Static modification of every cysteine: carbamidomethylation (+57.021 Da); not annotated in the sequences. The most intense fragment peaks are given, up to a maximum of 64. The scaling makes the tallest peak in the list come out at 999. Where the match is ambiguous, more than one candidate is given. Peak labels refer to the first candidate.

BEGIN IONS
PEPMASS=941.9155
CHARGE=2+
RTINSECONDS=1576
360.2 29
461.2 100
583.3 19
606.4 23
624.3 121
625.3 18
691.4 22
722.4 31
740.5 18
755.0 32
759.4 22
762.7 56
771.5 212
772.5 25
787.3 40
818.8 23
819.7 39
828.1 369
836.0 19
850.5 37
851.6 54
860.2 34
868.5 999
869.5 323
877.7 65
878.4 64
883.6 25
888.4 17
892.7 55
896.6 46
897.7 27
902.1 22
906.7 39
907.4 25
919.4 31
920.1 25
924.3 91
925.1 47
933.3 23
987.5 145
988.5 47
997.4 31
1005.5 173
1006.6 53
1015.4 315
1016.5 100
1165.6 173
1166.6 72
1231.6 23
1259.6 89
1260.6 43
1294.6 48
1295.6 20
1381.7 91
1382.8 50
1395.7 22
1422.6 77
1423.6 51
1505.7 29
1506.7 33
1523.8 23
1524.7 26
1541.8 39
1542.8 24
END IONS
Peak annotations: 360.2 y3 +GRQ, 461.2 y4 +T, 624.3 y5 +Y, 868.5 y7 +PF, 1005.5 y8 +H, 1165.6 y9 +C, 1294.6 y10 +E, 1381.7 y11 +S, 691.4 y11^2, 1541.8 y12 +C, 828.1 y13^2 +I, 878.4 b7, 1015.4 b8 +H, 1259.6 b10 +PF, 1422.6 b11 +Y, 1523.8 b12 +T, 606.4 y5-18, 1524.7 y12-17, 997.4 b8-18, 1505.7 b12-18, 1231.6 a10, 771.5 y6 or y12^2, 987.5 y8-18 or a8, 625.3 y5+i, 869.5 y7+i, 1006.6 y8+i, 1016.5 b8+i, 1166.6 y9+i, 1260.6 b10+i, 1295.6 y10+i, 1382.8 y11+i, 1423.6 b11+i, 1542.8 y12+i
Hits:
  VEICSECHPFYTGRQ | 0.99
Mods: only the fixed ones; Molecular formula: C80H119N23O26S2; Precursor error: +1.4 ppm; Bonds covered: 10 of 14; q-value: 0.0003; Organism: Bacillus subtilis; Cleavage: one end was not made by the enzyme

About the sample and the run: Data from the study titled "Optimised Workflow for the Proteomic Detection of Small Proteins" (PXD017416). Taxonomy: Bacillus subtilis subsp. subtilis str. 168. Cleavage enzyme: trypsin. Precursors were fragmented using CID. Fragment masses are of low resolution, good to about 0.5 m/z.